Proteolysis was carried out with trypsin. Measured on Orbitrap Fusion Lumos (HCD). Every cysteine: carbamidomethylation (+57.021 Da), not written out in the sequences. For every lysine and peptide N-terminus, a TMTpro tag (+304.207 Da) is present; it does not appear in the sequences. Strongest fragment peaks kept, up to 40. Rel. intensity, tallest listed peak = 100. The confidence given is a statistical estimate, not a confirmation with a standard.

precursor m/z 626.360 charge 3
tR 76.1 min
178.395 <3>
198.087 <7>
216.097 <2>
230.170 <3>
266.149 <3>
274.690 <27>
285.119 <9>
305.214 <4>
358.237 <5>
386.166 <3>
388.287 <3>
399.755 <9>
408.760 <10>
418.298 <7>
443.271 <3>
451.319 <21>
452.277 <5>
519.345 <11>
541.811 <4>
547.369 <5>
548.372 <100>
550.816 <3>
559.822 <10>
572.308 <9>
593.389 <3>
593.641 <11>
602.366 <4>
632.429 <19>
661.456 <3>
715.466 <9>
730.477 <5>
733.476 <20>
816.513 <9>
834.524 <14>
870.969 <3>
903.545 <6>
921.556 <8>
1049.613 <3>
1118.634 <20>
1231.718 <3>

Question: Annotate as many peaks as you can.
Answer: {"198.087": "internal SQ-H2O", "216.097": "internal SQ", "274.690": "y2++", "305.214": "intact tag", "418.298": "b1", "451.319": "y1", "519.345": "b2", "548.372": "y2", "632.429": "b3", "661.456": "y3", "715.466": "b4-H2O", "730.477": "y4-H3PO4", "733.476": "b4", "816.513": "b5-H2O", "834.524": "b5", "903.545": "b6-H2O", "921.556": "b6", "1049.613": "b7", "1118.634": "b8-H3PO4", "1231.718": "b9-H3PO4"}

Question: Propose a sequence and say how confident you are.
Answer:
- LTLTTSQS(+79.97)LPK | 0.98

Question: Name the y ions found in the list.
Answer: y1, y2 and y3.

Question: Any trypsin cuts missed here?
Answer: No missed sites.

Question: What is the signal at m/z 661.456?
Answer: The peak at m/z 661.456 comes from y3, that is, the last 3 residues (LPK), charge 1+.